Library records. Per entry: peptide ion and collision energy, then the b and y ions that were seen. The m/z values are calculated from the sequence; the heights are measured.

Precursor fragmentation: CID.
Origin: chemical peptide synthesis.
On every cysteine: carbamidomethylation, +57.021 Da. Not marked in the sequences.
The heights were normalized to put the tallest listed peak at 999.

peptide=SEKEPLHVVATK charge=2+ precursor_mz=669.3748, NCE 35
217.0819 10 b2
248.1605 20 y2
319.1976 50 y3
345.1768 60 b3
418.2660 70 y4
432.7687 20 y8++
460.7455 20 b8++
474.2195 390 b4
497.2900 20 y9++
510.2797 10 b9++
517.3344 60 y5
545.7982 50 b10++
561.3375 400 y10++
596.3220 30 b11++
625.8588 20 y11++
654.3933 70 y6
684.3563 20 b6
767.4774 20 y7
821.4152 50 b7
864.5302 999 y8
920.4836 80 b8
993.5728 280 y9
1019.5520 90 b9
1090.5891 60 b10
1121.6677 40 y10
1191.6368 40 b11

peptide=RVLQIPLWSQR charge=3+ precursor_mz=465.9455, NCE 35
249.1634 30 b4++
288.6481 50 y4++
303.1775 20 y2
305.7054 90 b5++
354.2318 140 b6++
369.2609 10 b3
390.2096 80 y3
393.7165 999 y6++
410.7738 140 b7++
450.2585 20 y7++
497.3195 230 b4
503.8135 120 b8++
547.3295 20 b9++
576.2889 170 y4
610.4035 490 b5
611.3588 170 b10++
689.3729 40 y5
786.4257 230 y6
820.5403 30 b7

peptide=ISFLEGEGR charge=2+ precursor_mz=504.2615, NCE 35
175.1190 10 y1
201.1234 240 b2
232.1404 140 y2
330.6692 310 y6++
348.1918 230 b3
361.1830 80 y3
404.2034 440 y7++
418.2045 999 y4
447.7194 50 y8++
461.2758 290 b4
547.2471 989 y5
590.3184 360 b5
647.3399 30 b6
660.3311 549 y6
776.3825 80 b7
807.3995 989 y7
833.4039 20 b8
894.4316 250 y8

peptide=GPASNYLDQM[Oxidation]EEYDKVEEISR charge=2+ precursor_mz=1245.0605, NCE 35
375.2350 75 y3
504.2776 207 y4
590.2569 38 b6
633.3203 396 y5
634.3119 113 y10++
703.3409 38 b7
732.3887 302 y6
818.3679 471 b8
836.3802 38 y13++
860.4836 999 y7
928.9040 57 b16++
946.4265 75 b9
950.4357 38 y15++
975.5106 320 y8
1031.9673 151 y16++
1057.9465 94 b18++
1088.9888 57 y17++
1093.4619 19 b10
1114.4886 38 b19++
1132.5048 565 y18++
1138.5739 434 y9
1168.0233 264 y19++
1216.5498 57 y20++
1222.5045 57 b11
1267.6165 302 y10
1351.5471 38 b12
1396.6591 264 y11
1514.6104 38 b13
1543.6945 170 y12
1629.6373 264 b14
1671.7531 434 y13
1757.7323 75 b15
1786.7800 245 y14
1856.8008 75 b16
1899.8640 113 y15
1985.8433 57 b17